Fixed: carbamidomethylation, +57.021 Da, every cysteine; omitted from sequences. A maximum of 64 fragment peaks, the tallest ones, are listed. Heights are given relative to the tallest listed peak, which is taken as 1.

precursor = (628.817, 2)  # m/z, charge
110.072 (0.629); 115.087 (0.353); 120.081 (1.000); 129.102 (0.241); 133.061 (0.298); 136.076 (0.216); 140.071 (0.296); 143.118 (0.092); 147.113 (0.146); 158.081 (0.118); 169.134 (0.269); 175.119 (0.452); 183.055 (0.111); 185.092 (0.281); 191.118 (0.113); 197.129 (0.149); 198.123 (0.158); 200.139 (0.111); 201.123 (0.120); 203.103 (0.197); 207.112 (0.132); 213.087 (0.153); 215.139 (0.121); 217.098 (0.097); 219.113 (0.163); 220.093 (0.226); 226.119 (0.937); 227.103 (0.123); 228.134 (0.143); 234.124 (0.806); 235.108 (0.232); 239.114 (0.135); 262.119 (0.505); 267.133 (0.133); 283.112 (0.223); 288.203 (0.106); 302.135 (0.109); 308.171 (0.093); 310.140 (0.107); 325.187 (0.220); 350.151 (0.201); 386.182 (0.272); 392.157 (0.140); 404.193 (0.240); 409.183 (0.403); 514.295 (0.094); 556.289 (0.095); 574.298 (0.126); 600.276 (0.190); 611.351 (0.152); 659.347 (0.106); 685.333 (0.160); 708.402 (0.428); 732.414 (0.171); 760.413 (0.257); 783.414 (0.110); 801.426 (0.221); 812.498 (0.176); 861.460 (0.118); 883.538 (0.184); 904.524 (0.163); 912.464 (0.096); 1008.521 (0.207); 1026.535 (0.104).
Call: ETPQVQGLHTF [99%]
Modified residues: none
Formula: C56H85N15O18
Intensity explained: 29%
Backbone bonds with an ion: 5 of 10
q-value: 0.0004
Observed mass: 1255.619 Da
Cleavage: one end was not made by the enzyme
Order not fixed by the main ion series: E1-T2, P3-Q4, V5-Q6, G7-L8, T10-F11
Fragment assignments: y2 267.133; y3 404.193; y5 574.298; y7 801.426; y9 1026.535; y3-H2O 386.182; y5-H2O 556.289; y6-NH3 685.333; y7-H2O 783.414; y8-NH3 912.464; y9-H2O 1008.521; b2-H2O 213.087; b3-H2O 310.140; a2 203.103; internal GLH 308.171; internal PQV 325.187; immonium H 110.072; immonium F 120.081

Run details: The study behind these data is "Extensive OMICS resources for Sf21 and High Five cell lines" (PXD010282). Species in the dataset: Spodoptera frugiperda and Trichoplusia ni. Experimental condition: strain: Sf21; material: cells; extract: tryptic peptides, high pH reversed-phase prefractionated; method: MaxQuant Andromeda peak list, HCD FTMS. Protein cleavage by trypsin. The software merged each recognised isotope cluster into one peak at charge 1.